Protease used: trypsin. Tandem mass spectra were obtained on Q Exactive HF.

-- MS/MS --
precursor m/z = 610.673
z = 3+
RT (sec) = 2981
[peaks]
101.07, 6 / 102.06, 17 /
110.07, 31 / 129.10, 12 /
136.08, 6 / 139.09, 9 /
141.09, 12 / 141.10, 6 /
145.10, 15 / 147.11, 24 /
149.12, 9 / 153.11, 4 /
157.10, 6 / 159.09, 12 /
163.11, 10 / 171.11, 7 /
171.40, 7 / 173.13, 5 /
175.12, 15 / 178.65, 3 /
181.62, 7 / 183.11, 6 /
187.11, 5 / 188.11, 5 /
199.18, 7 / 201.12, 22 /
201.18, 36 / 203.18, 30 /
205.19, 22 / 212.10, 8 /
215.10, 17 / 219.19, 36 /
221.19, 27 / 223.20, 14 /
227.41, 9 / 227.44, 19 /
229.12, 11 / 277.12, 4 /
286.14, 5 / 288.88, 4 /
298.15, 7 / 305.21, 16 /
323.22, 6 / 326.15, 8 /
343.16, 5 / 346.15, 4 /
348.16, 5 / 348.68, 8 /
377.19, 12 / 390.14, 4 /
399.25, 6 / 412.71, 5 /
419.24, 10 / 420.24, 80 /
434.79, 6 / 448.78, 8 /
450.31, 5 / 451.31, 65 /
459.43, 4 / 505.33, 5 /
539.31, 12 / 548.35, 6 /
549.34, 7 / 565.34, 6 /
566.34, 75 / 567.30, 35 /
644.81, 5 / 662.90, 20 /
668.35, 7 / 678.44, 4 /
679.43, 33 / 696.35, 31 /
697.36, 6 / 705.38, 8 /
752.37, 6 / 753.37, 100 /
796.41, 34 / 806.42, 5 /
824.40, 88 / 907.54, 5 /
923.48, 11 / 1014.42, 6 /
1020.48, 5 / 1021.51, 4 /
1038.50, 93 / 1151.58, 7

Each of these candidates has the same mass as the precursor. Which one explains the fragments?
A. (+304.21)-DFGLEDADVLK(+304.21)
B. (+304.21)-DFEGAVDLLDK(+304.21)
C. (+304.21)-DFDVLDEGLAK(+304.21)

B.

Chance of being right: 0.99
Ion assignments: y1 451.31, y2 566.34, y3 679.43, y5 907.54, b1 420.24, b2 567.30, b3 696.35, b4 753.37, b5 824.40, b6 923.48, b7 1038.50, b8 1151.58, b7-H2O 1020.48, a2 539.31, a3 668.35, a5 796.41, int AV 171.11, int VD-CO 187.11, int DL-CO 201.12, int VD 215.10, int DL 229.12, int FE 277.12, int AVD 286.14, int GAVD 343.16, immonium E 102.06, tag ion 305.21